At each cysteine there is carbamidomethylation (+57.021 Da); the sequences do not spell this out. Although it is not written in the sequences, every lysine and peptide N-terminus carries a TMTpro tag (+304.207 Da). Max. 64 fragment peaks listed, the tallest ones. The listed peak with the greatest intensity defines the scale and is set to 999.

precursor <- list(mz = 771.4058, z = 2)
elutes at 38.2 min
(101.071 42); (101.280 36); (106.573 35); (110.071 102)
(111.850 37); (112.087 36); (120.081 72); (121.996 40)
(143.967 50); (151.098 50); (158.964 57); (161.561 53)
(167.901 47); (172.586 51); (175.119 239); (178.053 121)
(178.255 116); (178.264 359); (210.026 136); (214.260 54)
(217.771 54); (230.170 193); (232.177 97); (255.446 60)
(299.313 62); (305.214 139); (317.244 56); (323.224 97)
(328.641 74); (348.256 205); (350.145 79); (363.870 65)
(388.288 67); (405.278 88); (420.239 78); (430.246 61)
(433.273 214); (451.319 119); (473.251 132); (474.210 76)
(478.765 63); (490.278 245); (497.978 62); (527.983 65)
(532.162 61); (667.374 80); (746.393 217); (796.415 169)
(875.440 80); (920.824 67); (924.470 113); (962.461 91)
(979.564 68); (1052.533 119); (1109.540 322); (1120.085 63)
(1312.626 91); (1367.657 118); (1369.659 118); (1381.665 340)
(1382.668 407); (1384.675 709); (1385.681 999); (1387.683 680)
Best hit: QFSEQQPAFR
Posterior probability: 99%
Chemical formula: C63[13C]7H105N17[15N]2O20
Intensity explained: 26%
Bonds covered: 7 of 9
From protein: Volume-regulated anion channel subunit LRRC8C (Lrrc8c, Q8R502)
Position in protein: 9-18
Species: Mus musculus
Fragment assignments: y(1) +R (175.119) | y(4) +PAF (490.278) | y(6) +QQ (746.393) | y(7) +E (875.440) | y(8) +S (962.461) | y(9) +F (1109.540) | b(1) +Q (433.273) | b(3) +FS (667.374) | b(4) +E (796.415) | b(5) +Q (924.470) | b(6) +Q (1052.533) | y(4)-NH3 (473.251) | a(1) (405.278) | imm. Q (101.071) | imm. R-NH3 (112.087) | imm. F (120.081) | whole tag (305.214)

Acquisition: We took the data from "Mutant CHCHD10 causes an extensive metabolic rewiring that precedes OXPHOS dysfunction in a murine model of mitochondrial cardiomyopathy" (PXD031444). Source species: Mus musculus. Conditions of this sample: material: heart. The digest was prepared with trypsin. Precursors were fragmented using HCD; instrument: Orbitrap Fusion Lumos.